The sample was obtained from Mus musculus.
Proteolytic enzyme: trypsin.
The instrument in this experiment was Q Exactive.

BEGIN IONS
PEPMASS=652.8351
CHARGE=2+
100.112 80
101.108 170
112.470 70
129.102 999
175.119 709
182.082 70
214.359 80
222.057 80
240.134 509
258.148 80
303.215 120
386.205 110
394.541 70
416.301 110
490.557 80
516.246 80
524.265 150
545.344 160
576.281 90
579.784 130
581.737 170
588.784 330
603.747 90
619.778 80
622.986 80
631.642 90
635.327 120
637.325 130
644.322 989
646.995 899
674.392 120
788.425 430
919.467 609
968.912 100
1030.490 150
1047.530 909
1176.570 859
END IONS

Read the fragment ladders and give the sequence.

At charge 2+, a precursor m/z of 652.8351 gives a neutral mass of 1303.656 Da.

y series, C-terminal end first, starting from the mass of water plus a proton (19.018):
y1 175.119: +156.101 = R
y2 303.215: +128.096 = K
y3 416.301: +113.086 = L/I
y4 545.344: +129.043 = E
y5 674.392: +129.048 = E
y6 788.425: +114.033 = N
y7 919.467: +131.042 = M
y8 1047.530: +128.063 = Q
y9 1176.570: +129.040 = E
What remains between the final y ion and the whole peptide (MH+)? 128.09 = K

b series, N-terminal residue first, counted from a proton (1.007):
b2 258.148: +257.141 = a gap that fits E + K, or R + T (order open)
b3 386.205: +128.057 = Q

The matching sequence is KEQMNEELKR, which has a calculated mass of 1303.655 Da. Telling L from I takes more than these masses.

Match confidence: 0.99
Labelled peaks:
mz,ion
644.32,p-NH3(2+)
1047.53,y8
1176.57,y9
175.12,y1
919.47,y7
240.13,b2-H2O
788.43,y6
588.78,y9(2+)
101.11,a1
545.34,y4
524.27,y8(2+)
1030.49,y8-NH3
579.78,y9-H2O(2+)
303.22,y2
674.39,y5
386.21,b3
416.30,y3
258.15,b2